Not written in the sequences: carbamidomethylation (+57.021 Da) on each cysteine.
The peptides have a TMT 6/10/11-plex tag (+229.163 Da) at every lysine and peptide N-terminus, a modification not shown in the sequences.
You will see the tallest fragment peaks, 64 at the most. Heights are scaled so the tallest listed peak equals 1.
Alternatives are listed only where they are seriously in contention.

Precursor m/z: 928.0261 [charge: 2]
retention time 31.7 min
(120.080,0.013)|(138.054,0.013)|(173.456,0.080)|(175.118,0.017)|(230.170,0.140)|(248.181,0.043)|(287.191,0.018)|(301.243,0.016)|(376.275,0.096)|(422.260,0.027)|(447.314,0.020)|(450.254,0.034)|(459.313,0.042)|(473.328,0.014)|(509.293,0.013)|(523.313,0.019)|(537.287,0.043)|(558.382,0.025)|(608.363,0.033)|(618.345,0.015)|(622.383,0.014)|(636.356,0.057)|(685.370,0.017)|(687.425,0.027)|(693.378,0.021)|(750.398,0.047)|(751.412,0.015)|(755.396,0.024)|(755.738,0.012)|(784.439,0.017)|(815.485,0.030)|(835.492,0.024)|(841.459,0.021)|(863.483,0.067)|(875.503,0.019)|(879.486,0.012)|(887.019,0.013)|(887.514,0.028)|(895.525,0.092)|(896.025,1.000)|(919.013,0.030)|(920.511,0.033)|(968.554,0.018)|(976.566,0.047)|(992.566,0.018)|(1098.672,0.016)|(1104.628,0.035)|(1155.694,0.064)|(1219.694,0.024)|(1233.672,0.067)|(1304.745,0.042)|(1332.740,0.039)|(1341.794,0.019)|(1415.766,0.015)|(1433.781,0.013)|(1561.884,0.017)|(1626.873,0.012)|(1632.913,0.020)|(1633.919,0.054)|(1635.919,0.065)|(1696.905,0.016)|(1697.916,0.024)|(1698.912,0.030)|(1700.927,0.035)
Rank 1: GYSVGGLLQEVM(+15.99)K, probability 0.99
Modifications: oxidation on M12 | Calculated monoisotopic mass: 1854.0327 Da | Error: +2.7 ppm | Cleavages seen: 12 of 12 | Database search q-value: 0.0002 | Taxon: Homo sapiens | Neutral mass: 1854.038 Da
Peak labels: 376.275 is y1, 523.313 is y2, 622.383 is y3, 879.486 is y5, 992.566 is y6, 1219.694 is y9, 287.191 is b1, 450.254 is b2, 537.287 is b3, 636.356 is b4, 693.378 is b5, 750.398 is b6, 863.483 is b7, 976.566 is b8, 1104.628 is b9, 1233.672 is b10, 1332.740 is b11, 459.313 is y2-CH4SO, 558.382 is y3-CH4SO, 687.425 is y4-CH4SO, 815.485 is y5-CH4SO, 1098.672 is y8-CH4SO, 1155.694 is y9-CH4SO, 1341.794 is y11-CH4SO, 618.345 is b4-H2O, 1415.766 is b12-CH4SO, 422.260 is a2, 509.293 is a3, 608.363 is a4, 835.492 is a7, 1304.745 is a11, 896.025 is prec-CH4SO²⁺, 919.013 is prec-H2O²⁺, 230.170 is cleaved tag

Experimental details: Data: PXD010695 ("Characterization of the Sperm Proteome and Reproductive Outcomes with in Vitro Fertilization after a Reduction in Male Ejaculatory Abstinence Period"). Sample from Homo sapiens. Experimental condition: material: sperm from semen; clinical group: normal. Digestion protease: trypsin. Measured on Orbitrap Fusion (HCD).